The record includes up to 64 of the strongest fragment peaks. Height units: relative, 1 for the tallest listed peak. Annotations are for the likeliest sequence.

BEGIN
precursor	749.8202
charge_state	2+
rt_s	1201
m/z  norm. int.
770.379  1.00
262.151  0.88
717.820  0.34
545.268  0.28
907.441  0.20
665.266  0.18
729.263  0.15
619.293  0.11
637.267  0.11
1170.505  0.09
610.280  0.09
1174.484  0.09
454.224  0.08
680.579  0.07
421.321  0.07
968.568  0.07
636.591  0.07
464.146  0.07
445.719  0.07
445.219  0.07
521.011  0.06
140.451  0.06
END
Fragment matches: 262.151 y2 +SR | 545.268 y5 +PAD | 770.379 y7 +PQ | 907.441 y8 +H | 454.224 y8^2+ | 464.146 b4 | 729.263 b6 +QH | 445.219 y8-18^2+ | 610.280 y11-17^2+ | 665.266 b6-64 | 717.820 prec-64^2+ | 445.719 y8-18^2+ isotope
Peptide: M(ox)DNSQHPQPADSR
Match probability: 90%
Modifications: oxidation on M1 | Elemental formula: C58H91N21O24S | Theoretical neutral mass: 1497.6267 Da | Precursor mass error: -0.5 ppm | Matched intensity: 81% | Backbone bonds with an ion: 5 of 12 | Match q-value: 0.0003 | Protein match: DNA topoisomerase 3-alpha (TOP3A, Q13472) | Residues: 775-787 | Taxon: Homo sapiens | Order not fixed by the main ion series: M1-S4, P7-Q8, P9-D11, S12-R13

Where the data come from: The sample was obtained from Homo sapiens. Sample conditions: strain: MDA-MB-231; material: cell lysate; extract: RNA pull-down with biotinylated antisense probe, on-bead tryptic digest. Digestion protease: trypsin. Instrument: Orbitrap Exploris 480; fragmentation: HCD.